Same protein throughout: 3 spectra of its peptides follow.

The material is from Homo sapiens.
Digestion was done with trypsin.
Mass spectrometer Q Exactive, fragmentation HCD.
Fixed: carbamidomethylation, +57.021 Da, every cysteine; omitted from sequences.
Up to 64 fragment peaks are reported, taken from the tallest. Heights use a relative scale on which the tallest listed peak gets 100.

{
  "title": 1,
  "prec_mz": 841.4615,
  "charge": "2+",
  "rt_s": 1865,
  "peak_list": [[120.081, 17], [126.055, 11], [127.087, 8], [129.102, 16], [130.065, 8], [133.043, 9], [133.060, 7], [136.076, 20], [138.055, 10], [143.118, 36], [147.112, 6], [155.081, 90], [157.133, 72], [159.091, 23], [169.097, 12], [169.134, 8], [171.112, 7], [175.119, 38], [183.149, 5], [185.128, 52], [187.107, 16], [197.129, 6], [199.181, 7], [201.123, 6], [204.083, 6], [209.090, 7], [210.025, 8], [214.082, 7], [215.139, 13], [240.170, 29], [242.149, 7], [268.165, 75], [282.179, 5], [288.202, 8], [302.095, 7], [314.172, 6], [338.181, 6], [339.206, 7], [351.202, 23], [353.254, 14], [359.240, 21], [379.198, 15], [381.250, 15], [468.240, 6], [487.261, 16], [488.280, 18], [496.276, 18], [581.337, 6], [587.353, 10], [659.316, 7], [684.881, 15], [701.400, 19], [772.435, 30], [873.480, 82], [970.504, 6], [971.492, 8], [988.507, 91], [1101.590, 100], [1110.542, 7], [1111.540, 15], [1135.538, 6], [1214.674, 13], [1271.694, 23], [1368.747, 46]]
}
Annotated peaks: 127.087 internal PG-28; 143.118 internal GI-28; 155.081 internal PG; 157.133 a2; 171.112 internal GI; 175.119 y1; 185.128 b2; 268.165 internal PGI; 288.202 y2; 314.172 b3; 359.240 y3; 381.250 internal PGIL; 468.240 b5; 488.280 y4; 496.276 internal PGILD; 581.337 b6; 587.353 y5; 684.881 y13^2; 701.400 y6; 772.435 y7; 873.480 y8; 970.504 y9-18; 971.492 y9-17; 988.507 y9; 1101.590 y10; 1214.674 y11; 1271.694 y12; 1368.747 y13
First choice: ALEPGILDTANVEALR
Certainty: very strong, 99%

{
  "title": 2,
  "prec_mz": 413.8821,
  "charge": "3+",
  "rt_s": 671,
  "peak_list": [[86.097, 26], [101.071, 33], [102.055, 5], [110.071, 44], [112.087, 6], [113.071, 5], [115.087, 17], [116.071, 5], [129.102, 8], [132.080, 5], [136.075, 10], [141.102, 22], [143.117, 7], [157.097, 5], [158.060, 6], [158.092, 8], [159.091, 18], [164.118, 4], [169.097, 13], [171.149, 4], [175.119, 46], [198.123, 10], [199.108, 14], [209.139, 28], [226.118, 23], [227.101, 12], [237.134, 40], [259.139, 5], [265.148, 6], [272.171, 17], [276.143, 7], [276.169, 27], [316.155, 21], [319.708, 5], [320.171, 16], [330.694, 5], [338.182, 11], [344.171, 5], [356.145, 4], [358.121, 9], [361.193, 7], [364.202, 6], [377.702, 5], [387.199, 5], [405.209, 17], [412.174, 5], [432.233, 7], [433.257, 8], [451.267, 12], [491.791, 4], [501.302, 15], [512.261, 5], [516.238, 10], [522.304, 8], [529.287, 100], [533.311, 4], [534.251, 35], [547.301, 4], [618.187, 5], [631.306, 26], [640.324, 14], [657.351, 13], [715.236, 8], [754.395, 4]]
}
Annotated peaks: 86.097 L/I immonium; 102.055 E immonium; 110.071 H immonium; 112.087 R-17 immonium; 158.092 y1-17; 175.119 y1; 199.108 internal PE-28; 209.139 a2; 227.101 internal PE; 237.134 b2; 259.139 y2-17; 276.169 y2; 316.155 y5^2; 320.171 b3-18; 338.182 b3; 356.145 internal PEE; 387.199 y3-18; 405.209 y3; 433.257 b4-18; 451.267 b4; 516.238 y4-18; 522.304 b5; 534.251 y4; 631.306 y5
First choice: HVTLASPEETR
Certainty: very strong, 99%

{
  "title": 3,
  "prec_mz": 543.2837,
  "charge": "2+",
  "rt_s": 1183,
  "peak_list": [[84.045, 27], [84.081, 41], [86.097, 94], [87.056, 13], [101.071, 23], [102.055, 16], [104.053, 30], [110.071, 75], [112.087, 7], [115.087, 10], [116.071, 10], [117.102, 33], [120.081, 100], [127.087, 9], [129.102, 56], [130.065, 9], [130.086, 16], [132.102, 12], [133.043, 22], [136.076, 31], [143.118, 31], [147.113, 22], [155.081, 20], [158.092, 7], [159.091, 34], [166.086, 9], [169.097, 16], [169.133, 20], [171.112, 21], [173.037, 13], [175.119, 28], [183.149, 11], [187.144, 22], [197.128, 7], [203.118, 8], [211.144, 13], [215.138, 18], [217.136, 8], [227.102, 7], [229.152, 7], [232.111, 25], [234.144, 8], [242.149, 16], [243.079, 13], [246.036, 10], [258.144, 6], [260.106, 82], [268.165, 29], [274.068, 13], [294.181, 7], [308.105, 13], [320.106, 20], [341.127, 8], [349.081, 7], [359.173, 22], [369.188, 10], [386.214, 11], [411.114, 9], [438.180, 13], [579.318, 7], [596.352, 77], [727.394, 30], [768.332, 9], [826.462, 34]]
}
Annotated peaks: 86.097 L/I immonium; 104.053 M immonium; 112.087 R-17 immonium; 133.043 C(cam) immonium; 158.092 y1-17; 175.119 y1; 232.111 a2; 260.106 b2; 268.165 internal PLG; 359.173 b3; 369.188 y4-17; 386.214 y4; 579.318 y6-17; 596.352 y6; 727.394 y7; 826.462 y8
First choice: VCVMPLGPGR
Certainty: very strong, 99%

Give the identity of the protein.
Vasorin (VASN, Q6EMK4).

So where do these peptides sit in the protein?
ALEPGILDTANVEALR (183-198), HVTLASPEETR (317-327), VCVMPLGPGR (533-542).

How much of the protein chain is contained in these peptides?
The peptides include 37 of the 673 residues of the protein (5%).